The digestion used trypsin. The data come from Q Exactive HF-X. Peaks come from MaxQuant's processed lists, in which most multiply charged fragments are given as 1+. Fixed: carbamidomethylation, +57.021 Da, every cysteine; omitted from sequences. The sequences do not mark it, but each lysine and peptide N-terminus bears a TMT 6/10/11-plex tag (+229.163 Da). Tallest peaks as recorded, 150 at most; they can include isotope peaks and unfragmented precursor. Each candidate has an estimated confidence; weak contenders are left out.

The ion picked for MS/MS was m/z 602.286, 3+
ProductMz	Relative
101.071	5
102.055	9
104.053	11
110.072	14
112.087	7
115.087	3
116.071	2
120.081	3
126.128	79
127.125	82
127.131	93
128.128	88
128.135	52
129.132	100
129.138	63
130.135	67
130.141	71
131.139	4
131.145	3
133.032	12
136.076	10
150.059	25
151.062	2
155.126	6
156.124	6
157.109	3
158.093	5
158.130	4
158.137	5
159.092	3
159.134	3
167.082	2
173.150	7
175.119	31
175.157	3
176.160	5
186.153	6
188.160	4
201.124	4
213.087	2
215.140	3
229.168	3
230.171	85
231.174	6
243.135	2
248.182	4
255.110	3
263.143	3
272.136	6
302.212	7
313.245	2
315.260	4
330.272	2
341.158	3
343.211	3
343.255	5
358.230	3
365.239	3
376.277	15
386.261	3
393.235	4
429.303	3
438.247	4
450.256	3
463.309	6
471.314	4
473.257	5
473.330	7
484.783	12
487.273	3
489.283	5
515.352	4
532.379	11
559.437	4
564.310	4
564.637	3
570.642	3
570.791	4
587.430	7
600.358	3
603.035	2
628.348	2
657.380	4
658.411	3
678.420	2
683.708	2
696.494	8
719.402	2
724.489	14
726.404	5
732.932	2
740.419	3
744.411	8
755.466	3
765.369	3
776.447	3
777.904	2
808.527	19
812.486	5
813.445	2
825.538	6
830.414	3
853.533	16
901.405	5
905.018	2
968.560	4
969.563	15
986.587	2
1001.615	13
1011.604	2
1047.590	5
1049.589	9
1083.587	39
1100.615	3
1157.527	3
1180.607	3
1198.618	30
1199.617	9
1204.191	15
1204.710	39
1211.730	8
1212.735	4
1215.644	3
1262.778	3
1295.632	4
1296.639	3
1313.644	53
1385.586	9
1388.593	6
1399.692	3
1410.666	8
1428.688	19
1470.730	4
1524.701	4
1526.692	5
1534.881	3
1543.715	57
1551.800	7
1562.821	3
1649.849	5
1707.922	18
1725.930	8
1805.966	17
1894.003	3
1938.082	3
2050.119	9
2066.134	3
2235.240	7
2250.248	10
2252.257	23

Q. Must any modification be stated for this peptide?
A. No.

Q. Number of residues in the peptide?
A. The peptide has 11 residues.

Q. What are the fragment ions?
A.
imm. E 102.055
imm. M 104.053
imm. H 110.072
reporter ion 126.128
reporter ion 127.125
reporter ion 127.131
reporter ion 128.128
reporter ion 128.135
reporter ion 129.132
reporter ion 129.138
reporter ion 130.135
reporter ion 130.141
reporter ion 131.139
reporter ion 131.145
y1 150.059
y1 isotope 151.062
tag ion 230.171
tag ion isotope 231.174
y2 263.143
b4 2+ 484.783
a1 559.437
b1 587.430
a2 696.494
b2 724.489
a3 825.538
b3 853.533
b4 968.560
b5 1083.587
b6-H2O 1180.607
b6 1198.618
b6 isotope 1199.617
b7-H2O 1295.632
b7-H2O isotope 1296.639
b7 1313.644
b8-NH3 1410.666
b9-H2O 1524.701

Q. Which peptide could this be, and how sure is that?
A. KHEDDDDNDIM
Certainty: very strong, 99%

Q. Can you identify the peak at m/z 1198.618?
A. m/z 1198.618 = b6; the first 6 residues (KHEDDD), charge 1+.

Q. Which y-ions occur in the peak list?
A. y1 and y2.

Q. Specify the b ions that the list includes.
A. b1, b2, b3, b4, b5, b6 and b7.

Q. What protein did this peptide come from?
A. Transcription initiation factor TFIID subunit 9B (TAF9B, Q9HBM6), residues 241 to 251.